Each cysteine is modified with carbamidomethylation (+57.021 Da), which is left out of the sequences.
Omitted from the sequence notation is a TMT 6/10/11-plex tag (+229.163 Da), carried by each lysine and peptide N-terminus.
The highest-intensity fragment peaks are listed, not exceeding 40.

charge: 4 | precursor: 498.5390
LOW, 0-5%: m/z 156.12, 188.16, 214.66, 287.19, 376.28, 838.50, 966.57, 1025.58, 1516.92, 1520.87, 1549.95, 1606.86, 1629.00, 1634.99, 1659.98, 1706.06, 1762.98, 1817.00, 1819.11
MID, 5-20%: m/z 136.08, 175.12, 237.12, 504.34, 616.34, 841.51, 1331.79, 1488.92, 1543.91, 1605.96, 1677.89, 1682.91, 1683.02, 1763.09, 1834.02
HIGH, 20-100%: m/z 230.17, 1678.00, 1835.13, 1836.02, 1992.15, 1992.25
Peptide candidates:
- YSKEYGKLCR | 90%
PTMs: only the fixed ones; Elemental formula: C81[13C]12H150N19[15N]3O23S; Calculated mass: 1990.1279 Da; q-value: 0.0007; Protein match: IST1 homolog (IST1, P53990); Position in protein: 128-137; Observed mass: 1990.127 Da; Stretches of unproven order: Y1-E4, Y5-K7, L8-C9
Assignments: 230.17 (tag ion) | 175.12 (y1) | 1543.91 (b7) | 136.08 (imm. Y) | 1025.58 (y6) | 966.57 (b4)

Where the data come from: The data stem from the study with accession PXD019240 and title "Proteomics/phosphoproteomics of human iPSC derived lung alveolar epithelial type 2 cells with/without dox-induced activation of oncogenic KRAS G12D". The analysed material came from Homo sapiens. Experimental condition: strain: iPSC line with NKX2-1 GFP and SFTPC tdTomato reporters; material: iPSC-derived alveolar epithelial type 2 cells; genotype: doxycycline-inducible KRAS G12D in AAVS1; extract: whole proteome; tmt mix: doxycycline vs vehicle. The digest was prepared with trypsin. MS/MS acquired on Q Exactive HF-X. Charge deconvolution was applied to those fragments whose charge was readable.